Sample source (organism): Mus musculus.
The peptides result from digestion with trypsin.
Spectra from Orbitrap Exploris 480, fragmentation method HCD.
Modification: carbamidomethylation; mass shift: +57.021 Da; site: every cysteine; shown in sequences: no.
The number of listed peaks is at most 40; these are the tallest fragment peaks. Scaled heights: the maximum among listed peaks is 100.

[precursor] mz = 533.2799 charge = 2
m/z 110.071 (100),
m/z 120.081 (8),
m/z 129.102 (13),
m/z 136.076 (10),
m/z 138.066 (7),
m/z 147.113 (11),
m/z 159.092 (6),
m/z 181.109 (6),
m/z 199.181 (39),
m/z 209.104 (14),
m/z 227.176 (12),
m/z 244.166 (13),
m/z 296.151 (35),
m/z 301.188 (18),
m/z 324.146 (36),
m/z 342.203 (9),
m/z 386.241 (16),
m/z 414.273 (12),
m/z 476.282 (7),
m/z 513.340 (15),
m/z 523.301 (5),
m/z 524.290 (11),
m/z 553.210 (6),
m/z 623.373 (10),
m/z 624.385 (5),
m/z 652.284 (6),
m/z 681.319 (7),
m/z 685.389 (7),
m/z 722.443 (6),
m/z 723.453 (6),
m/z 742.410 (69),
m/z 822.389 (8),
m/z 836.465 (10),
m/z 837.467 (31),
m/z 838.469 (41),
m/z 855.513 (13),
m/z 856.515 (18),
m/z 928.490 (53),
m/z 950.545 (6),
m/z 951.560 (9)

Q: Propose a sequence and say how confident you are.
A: HWGGN(deam)VLGPK (firm)

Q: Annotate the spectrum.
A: 147.113 [y1]; 244.166 [y2]; 301.188 [y3]; 414.273 [y4]; 513.340 [y5]; 685.389 [y7]; 742.410 [y8]; 928.490 [y9]; 324.146 [b2]; 553.210 [b5]; 652.284 [b6]; 822.389 [b8]; 129.102 [y1-H2O]; 296.151 [a2]; 110.071 [H immonium]; 159.092 [W immonium]